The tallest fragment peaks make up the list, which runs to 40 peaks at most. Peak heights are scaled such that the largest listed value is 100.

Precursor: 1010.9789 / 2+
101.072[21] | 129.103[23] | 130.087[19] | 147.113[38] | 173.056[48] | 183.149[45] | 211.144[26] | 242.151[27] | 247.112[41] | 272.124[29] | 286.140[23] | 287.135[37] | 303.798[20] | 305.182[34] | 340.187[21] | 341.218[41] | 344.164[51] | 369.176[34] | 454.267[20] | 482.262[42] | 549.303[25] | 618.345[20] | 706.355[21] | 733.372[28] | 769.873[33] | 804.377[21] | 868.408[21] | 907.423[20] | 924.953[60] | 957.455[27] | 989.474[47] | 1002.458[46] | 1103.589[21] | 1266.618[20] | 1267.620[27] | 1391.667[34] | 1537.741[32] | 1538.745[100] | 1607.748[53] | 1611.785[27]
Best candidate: [Carbamyl]-ELQSEC[Carbamidomethyl]QELKDALESAK - 90%
Theoretical neutral mass: 2019.9419 Da | Backbone bonds with an ion: 9 of 16 | From protein: Lamin-A-like isoform X2 (LOC116306100, A0A6P8IXY5)
Peaks accounted for:
Imm-Q 101.072
y1-H2O 129.103
y1-NH3 130.087
y1 147.113
b1 173.056
b2 286.140
y3 305.182
y6 618.345
y7 733.372
y14++ 804.377
y15++ 868.408
y16++ 924.953
precursor-NH3++ 1002.458
y10 1103.589
y12 1391.667
y14 1607.748

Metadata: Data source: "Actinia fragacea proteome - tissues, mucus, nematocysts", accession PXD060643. Sampled organism(s): Actinia fragacea. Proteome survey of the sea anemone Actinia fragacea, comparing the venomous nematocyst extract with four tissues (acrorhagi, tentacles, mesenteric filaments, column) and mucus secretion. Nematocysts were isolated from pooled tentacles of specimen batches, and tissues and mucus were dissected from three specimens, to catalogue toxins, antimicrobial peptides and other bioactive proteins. SDT lysis with sonication (tissues homogenised), FASP with trypsin digestion, C18 desalting; nano-LC-MS/MS on PepMap C18 column, Q Exactive HF, positive mode, data-dependent top-15 acquisition. Sample details: extract: SDT buffer protein extract, trypsin digest. Enzyme: trypsin. Which instrument and fragmentation? Q Exactive HF and HCD.